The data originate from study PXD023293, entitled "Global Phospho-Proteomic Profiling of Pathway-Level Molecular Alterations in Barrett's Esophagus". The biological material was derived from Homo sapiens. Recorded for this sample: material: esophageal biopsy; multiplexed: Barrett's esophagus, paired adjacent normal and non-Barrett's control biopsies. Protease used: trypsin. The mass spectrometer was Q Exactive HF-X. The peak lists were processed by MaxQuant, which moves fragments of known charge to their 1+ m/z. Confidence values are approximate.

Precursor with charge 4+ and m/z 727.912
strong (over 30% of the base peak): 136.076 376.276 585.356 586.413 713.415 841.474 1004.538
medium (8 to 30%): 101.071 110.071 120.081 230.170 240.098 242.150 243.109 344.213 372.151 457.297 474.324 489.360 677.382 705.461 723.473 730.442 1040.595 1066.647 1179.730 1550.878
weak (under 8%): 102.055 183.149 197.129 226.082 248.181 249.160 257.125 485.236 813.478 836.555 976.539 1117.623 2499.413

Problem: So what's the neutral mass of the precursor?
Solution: A neutral mass of 2907.619 Da follows from (m/z − 1.00728) × 4.

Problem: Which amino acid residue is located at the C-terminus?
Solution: That is lysine (K).

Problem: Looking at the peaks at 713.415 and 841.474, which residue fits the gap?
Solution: A residue mass of 128.059, that of glutamine (Q), matches the observed gap of 128.059.

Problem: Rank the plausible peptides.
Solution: [+229.1629]-NLQQQYLQINQEITELHPLK[+229.1629]
Confidence in the match: 0.99

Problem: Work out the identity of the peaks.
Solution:
101.071	imm. Q
102.055	imm. E
110.071	imm. H
136.076	imm. Y
230.170	intact tag
242.150	int(LQ)
243.109	int(NQ)
257.125	int(QQ)
344.213	b1
372.151	int(NQE)
376.276	y1
457.297	b2
485.236	int(INQE)
489.360	y2
585.356	b3
586.413	y3
705.461	y4-H2O
713.415	b4
723.473	y4
813.478	a5
836.555	y5
841.474	b5
976.539	a6
1004.538	b6
1066.647	y7
1117.623	b7
1179.730	y8
1550.878	y11